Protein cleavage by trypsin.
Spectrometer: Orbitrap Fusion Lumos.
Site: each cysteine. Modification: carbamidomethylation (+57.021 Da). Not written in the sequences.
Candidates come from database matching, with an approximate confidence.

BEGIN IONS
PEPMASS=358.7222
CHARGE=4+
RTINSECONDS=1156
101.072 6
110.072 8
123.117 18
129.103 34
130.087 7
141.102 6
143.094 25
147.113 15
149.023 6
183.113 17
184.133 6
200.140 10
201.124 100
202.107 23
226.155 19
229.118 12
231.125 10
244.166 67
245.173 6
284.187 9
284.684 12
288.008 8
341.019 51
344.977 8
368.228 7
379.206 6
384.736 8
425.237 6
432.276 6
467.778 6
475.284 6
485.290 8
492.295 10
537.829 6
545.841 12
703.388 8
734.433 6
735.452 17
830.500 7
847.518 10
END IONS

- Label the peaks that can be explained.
  147.11 y1 +K
244.17 y2 +P
735.45 y6
368.23 y6^2+
432.28 y7^2+ +K
545.84 y9^2+ +NL
229.12 b2 +LD
129.10 y1-18
130.09 y1-17
226.16 y2-18
201.12 a2
379.21 int HQI
492.30 int HQIL
101.07 Imm-Q
110.07 Imm-H

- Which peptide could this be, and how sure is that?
  1. LDLNLKHQILPK (99%)

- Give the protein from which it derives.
  Cytochrome b-c1 complex subunit 7 (UQCRB, P14927), residues 67 to 78.

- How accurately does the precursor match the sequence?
  Taking 358.7225 as the calculated m/z, the error equals -0.9 ppm.